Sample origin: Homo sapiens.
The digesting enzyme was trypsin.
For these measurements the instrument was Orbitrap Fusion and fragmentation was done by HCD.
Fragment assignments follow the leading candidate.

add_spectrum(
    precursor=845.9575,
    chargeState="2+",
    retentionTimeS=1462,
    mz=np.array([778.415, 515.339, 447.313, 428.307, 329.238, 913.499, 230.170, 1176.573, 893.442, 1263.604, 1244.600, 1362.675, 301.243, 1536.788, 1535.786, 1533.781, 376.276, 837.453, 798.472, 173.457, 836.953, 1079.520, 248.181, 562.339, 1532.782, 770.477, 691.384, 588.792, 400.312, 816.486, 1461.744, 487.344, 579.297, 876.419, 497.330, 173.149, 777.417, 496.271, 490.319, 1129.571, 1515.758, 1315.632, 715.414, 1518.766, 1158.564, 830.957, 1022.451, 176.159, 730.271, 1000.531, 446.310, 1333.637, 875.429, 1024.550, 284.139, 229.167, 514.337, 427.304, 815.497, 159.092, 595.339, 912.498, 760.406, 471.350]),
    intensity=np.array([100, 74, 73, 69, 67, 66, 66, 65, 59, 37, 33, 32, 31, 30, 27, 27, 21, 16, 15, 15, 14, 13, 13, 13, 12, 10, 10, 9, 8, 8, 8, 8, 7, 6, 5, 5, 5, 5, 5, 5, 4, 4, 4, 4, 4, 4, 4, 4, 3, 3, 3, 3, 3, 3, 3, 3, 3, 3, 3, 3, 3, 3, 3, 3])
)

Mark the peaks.
376.276 = y(1), 447.313 = y(2), 562.339 = y(3), 691.384 = y(4), 778.415 = y(5), 893.442 = y(6), 1079.520 = y(7), 1176.573 = y(8), 588.792 = y(8)²⁺, 1263.604 = y(9), 1362.675 = y(10), 329.238 = b(1), 428.307 = b(2), 515.339 = b(3), 798.472 = b(5), 913.499 = b(6), 1000.531 = b(7), 1129.571 = b(8), 1244.600 = b(9), 1315.632 = b(10), 760.406 = y(5)-H2O, 875.429 = y(6)-H2O, 876.419 = y(6)-NH3, 1158.564 = y(8)-H2O, 497.330 = b(3)-H2O, 301.243 = a(1), 400.312 = a(2), 487.344 = a(3), 770.477 = a(5), 836.953 = prec-H2O²⁺, 284.139 = internal-PW, 730.271 = internal-PWN(+0.98)SED, 159.092 = immonium W, 230.170 = tag ion, 837.453 = prec-H2O²⁺ isotope

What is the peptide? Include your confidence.
- (+229.16)-VVSPWN(+0.98)SEDAK(+229.16) - 99%